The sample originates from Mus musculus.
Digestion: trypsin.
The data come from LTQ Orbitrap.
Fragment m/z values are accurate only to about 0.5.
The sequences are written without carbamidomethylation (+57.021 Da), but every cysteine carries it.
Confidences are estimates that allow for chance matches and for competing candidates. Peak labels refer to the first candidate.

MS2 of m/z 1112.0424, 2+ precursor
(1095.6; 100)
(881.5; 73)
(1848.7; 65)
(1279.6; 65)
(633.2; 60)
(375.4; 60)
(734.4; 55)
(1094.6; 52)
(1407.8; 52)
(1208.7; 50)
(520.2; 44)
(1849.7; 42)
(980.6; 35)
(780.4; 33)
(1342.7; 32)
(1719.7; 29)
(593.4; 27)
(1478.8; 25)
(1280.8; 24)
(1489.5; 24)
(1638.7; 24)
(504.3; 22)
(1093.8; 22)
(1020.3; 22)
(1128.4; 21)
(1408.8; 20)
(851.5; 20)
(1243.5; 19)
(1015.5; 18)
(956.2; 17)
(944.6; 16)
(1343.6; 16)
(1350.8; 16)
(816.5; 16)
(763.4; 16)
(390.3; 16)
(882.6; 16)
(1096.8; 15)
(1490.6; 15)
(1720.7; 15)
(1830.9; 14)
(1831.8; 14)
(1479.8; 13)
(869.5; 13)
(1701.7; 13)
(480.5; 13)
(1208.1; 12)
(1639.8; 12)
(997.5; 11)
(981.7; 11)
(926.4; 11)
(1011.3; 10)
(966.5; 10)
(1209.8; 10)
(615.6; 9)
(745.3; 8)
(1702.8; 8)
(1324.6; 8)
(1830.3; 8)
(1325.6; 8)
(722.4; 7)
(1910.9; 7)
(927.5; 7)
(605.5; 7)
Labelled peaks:
- 375.4: y3 +PPR(+6)
- 504.3: y4 +E
- 633.2: y5 +E
- 734.4: y6 +T
- 881.5: y7 +F
- 980.6: y8 +V
- 1095.6: y9 +D
- 1208.7: y10 +L
- 1279.6: y11 +A
- 1350.8: y12 +A
- 1407.8: y13 +G
- 1478.8: y14 +A
- 1638.7: y15 +C
- 1910.9: y18 +SGQ
- 956.2: y18 2+
- 1020.3: y19 2+ +Q
- 745.3: b7
- 816.5: b8 +A
- 944.6: b10 +GA
- 1015.5: b11 +A
- 1128.4: b12 +L
- 1243.5: b13 +D
- 1342.7: b14 +V
- 1489.5: b15 +F
- 1719.7: b17 +TE
- 1848.7: b18 +E
- 926.4: b10-H2O
- 997.5: b11-H2O
- 1324.6: b14-H2O
- 1701.7: b17-H2O
- 1830.9: b18-H2O
- 882.6: y7 isotope
- 981.7: y8 isotope
- 1096.8: y9 isotope
- 1209.8: y10 isotope
- 1280.8: y11 isotope
- 1343.6: b14 isotope
- 1408.8: y13 isotope
- 1479.8: y14 isotope
- 1490.6: b15 isotope
- 1639.8: y15 isotope
- 1720.7: b17 isotope
- 1849.7: b18 isotope
Candidates:
1. ALQSGQCAGAALDVFTEEPPR(+6): high
Modified residues: a heavy SILAC label on R21 | Molecular formula: C88[13C]6H149N27O33S | Theoretical neutral mass: 2222.0733 Da | Error: -1.4 ppm | Share of listed intensity explained: 77% | Bonds covered: 15 of 20 | From protein: D-3-phosphoglycerate dehydrogenase (Phgdh, Q61753) | Position in protein: 248-268 | Taxon: Mus musculus